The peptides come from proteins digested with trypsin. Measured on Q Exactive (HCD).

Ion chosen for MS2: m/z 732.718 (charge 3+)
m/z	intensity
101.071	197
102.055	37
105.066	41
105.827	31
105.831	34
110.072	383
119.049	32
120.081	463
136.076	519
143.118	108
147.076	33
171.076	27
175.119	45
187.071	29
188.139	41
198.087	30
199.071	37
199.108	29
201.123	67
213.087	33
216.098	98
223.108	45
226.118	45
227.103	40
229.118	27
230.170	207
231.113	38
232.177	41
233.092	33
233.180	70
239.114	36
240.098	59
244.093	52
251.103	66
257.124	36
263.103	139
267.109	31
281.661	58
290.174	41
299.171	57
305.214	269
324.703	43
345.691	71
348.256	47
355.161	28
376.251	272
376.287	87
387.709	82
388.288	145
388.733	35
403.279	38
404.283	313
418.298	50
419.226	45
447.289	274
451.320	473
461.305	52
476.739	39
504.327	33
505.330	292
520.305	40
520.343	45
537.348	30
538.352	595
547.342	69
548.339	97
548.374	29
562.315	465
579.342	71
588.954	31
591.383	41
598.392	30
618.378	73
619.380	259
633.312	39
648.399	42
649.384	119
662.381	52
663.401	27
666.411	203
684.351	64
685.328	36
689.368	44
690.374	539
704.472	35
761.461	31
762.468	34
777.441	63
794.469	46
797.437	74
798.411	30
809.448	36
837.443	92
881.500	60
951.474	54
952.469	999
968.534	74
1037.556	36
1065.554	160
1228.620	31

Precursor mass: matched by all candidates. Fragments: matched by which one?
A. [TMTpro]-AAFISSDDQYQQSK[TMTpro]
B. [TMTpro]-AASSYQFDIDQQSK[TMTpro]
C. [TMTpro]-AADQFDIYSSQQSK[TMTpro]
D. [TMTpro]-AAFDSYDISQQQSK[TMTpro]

C, peptide [TMTpro]-AADQFDIYSSQQSK[TMTpro].

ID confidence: 99%
Labelled peaks: 101.071: imm. Q, 120.081: imm. F, 136.076: imm. Y, 187.071: int(AD), 198.087: int(SQ-H2O), 201.123: int(DI-CO), 216.098: int(SQ), 223.108: int(YS-CO), 229.118: int(DI), 233.092: int(YS-H2O), 244.093: int(DQ), 251.103: int(YS), 257.124: int(QQ), 263.103: int(FD), 305.214: intact tag, 324.703: y3-H2O^2, 348.256: a1, 376.251: b1, 388.733: y4-H2O^2, 447.289: b2, 451.320: y1, 520.343: y2-H2O, 538.352: y2, 562.315: b3, 648.399: y3-H2O, 649.384: y3-NH3, 662.381: a4, 666.411: y3, 690.374: b4, 777.441: y4-NH3, 794.469: y4, 809.448: a5, 837.443: b5, 881.500: y5, 952.469: b6, 968.534: y6, 1037.556: a7, 1065.554: b7, 1228.620: b8